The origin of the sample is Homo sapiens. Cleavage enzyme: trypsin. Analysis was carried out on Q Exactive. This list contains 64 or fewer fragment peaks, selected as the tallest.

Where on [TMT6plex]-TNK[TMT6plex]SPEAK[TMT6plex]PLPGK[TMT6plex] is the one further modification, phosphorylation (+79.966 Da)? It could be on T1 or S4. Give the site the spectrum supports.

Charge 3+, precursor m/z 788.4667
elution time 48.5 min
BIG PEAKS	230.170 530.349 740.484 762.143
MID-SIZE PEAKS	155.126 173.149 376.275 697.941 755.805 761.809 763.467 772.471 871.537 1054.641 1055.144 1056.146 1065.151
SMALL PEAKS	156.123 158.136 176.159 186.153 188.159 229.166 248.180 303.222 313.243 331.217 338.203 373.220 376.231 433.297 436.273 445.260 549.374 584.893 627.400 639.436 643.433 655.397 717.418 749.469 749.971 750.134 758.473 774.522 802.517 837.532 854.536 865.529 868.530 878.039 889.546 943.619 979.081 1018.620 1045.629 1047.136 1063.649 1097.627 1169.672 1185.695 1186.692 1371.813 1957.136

The ion evidence from b_1 at 331.217, b_2 at 445.260 and b_3 at 802.517 matches a modified S4 and not a modification on T1. The position is S4, as in [TMT6plex]-TNK[TMT6plex]S[Phospho]PEAK[TMT6plex]PLPGK[TMT6plex].

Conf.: 0.99
Ions assigned:
230.170  whole tag
303.222  a_1
331.217  b_1
376.275  y_1
433.297  y_2
436.273  b_4-H3PO4^2
445.260  b_2
530.349  y_3
549.374  y_6^2
584.893  y_7^2
639.436  int(AK[TMT6plex]PL)
643.433  y_4
655.397  int(PEAK[TMT6plex])
697.941  y_9^2
740.484  y_5
755.805  parent-H3PO4^3
763.467  b_8-H3PO4^2
774.522  a_3
802.517  b_3
865.529  int(PEAK[TMT6plex]PL)
868.530  b_10-H3PO4^2
871.537  b_4-H3PO4
1097.627  b_6-H3PO4